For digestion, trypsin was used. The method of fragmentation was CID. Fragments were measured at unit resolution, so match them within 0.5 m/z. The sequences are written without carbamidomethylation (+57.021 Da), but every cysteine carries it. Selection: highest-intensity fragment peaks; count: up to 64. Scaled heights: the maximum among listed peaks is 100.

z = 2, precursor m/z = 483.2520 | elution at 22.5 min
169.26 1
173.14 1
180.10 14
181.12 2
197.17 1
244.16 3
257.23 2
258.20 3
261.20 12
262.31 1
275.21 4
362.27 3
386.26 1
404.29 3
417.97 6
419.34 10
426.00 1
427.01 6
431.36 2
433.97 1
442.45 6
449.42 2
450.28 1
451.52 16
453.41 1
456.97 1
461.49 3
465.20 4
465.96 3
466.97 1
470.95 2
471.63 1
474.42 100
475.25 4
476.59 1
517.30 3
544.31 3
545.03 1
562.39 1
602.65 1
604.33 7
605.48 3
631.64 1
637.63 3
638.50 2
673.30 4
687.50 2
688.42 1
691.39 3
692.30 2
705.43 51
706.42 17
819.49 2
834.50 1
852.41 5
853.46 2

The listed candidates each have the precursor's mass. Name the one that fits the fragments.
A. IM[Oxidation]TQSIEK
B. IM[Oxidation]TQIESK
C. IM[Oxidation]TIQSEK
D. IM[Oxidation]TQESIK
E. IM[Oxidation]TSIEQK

Choice E, IM[Oxidation]TSIEQK.

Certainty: 99%
Interpreted peaks: 275.21 [y(2)], 404.29 [y(3)], 517.30 [y(4)], 604.33 [y(5)], 705.43 [y(6)], 852.41 [y(7)], 261.20 [b(2)], 362.27 [b(3)], 691.39 [b(6)], 819.49 [b(7)], 258.20 [y(2)-NH3], 244.16 [b(2)-NH3], 544.31 [b(5)-H2O], 673.30 [b(6)-H2O], 474.42 [precursor-H2O^2], 605.48 [y(5) M+1], 692.30 [b(6) M+1], 706.42 [y(6) M+1], 853.46 [y(7) M+1]